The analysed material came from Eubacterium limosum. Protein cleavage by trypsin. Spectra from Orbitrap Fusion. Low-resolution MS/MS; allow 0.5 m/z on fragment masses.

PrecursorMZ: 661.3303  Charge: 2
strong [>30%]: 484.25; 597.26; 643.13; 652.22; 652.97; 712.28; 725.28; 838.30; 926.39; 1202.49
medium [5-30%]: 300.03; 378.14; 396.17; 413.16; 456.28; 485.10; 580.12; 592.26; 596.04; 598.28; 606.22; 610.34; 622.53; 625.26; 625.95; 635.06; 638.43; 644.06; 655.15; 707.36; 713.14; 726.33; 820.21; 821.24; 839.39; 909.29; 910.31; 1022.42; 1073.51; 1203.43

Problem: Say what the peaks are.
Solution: 396.17: y3 | 610.34: y5 | 725.28: y6 | 838.30: y7 | 909.29: y8 | 1022.42: y9 | 300.03: b3 | 413.16: b4 | 484.25: b5 | 597.26: b6 | 712.28: b7 | 926.39: b9 | 1073.51: b10 | 1202.49: b11 | 378.14: y3-H2O | 592.26: y5-H2O | 820.21: y7-H2O | 456.28: a5 | 652.22: precursor-H2O++ | 485.10: b5 iso1 | 598.28: b6 iso1 | 713.14: b7 iso1 | 726.33: y6 iso1 | 839.39: y7 iso1 | 910.31: y8 iso1 | 1203.43: b11 iso1

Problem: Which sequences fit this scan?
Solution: GLELALDDVFET
Probability: 99%